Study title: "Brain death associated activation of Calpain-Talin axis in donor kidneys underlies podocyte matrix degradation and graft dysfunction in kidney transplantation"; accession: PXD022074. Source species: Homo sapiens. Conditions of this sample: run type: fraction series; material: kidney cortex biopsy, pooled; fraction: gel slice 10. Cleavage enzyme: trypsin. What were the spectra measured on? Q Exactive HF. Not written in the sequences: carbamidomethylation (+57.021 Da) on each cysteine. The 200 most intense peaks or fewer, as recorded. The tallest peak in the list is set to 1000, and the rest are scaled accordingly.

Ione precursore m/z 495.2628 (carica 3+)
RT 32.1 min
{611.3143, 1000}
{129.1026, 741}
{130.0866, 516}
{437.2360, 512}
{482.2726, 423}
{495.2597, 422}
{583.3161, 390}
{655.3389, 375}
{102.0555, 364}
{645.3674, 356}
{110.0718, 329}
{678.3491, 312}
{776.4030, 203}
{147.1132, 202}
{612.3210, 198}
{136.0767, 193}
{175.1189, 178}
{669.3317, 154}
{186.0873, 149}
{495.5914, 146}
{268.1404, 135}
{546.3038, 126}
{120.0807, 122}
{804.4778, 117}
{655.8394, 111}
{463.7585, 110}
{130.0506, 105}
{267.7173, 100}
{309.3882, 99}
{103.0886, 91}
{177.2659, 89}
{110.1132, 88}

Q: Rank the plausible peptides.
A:
1. [Gln->pyro-Glu]-QRLTEPMVRNEK (99%)

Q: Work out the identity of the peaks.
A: 147.11 [y1], 546.30 [y4], 645.37 [y5], 776.40 [y6], 437.24 [y7++], 268.14 [b2], 482.27 [b4], 611.31 [b5], 669.33 [b11++], 129.10 [y1-H2O], 130.09 [y1-NH3], 678.35 [y11-NH3++], 583.32 [a5], 495.26 [parent+++], 102.06 [imm E], 495.59 [parent+++ M+1], 612.32 [b5 M+1]

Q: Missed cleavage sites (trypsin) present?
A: The missed-cleavage count is 2, with no cut after R2 and R9.

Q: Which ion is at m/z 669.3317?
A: The annotation at m/z 669.3317 is b11++, which stands for the first 11 residues (QRLTEPMVRNE), charge 2+.

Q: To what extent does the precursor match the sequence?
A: With a calculated m/z of 495.2610, the error comes to +3.5 ppm.

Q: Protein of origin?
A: NADH-ubiquinone oxidoreductase 75 kDa subunit, mitochondrial (NDUFS1, P28331), residues 300 to 311.